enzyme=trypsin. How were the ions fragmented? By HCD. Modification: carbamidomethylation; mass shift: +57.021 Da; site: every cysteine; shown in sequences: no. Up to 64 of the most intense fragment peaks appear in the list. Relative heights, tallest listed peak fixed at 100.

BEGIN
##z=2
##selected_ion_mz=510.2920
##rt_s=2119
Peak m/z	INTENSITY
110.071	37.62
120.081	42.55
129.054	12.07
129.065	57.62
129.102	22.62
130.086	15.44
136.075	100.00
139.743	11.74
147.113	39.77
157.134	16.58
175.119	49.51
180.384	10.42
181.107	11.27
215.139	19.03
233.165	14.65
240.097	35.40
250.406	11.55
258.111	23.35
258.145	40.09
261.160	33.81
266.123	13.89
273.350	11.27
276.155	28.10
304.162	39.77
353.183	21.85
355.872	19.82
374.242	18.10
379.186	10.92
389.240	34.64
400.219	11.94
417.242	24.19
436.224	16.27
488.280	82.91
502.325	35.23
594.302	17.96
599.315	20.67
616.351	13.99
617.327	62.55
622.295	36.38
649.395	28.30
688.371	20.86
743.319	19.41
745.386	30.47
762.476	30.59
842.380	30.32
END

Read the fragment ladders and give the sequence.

The uncharged mass of the precursor at m/z 510.2920 (2+) is 1018.569 Da.

y-ion ladder, read starting at the C-terminus, from H2O plus a proton (19.018):
y1 147.113: +128.095 = K
y2 276.155: +129.042 = E
y3 389.240: +113.085 = L/I
y4 502.325: +113.085 = L/I
y5 649.395: +147.070 = F
y6 762.476: +113.081 = L/I
Step from the last y ion to MH+: 257.10 = a gap that fits A + W, or C(+57.02) + P, or E + Q (order open)

These singly charged ions give only part of the sequence: [257.10]LFLLEK. I and L are not distinguished.

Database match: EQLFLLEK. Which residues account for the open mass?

EQ accounts for the 257.10 gap (calc. 257.101).
The peptide's calculated mass is 1018.570 Da.

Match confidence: almost certain
Explained peaks: F immonium (120.081), y(1)-H2O (129.102), y(1)-NH3 (130.086), y(1) (147.113), b(2)-H2O (240.097), b(2) (258.111), y(2)-H2O (258.145), y(2) (276.155), b(3)-H2O (353.183), y(3) (389.240), y(4) (502.325), y(5) (649.395), y(6) (762.476)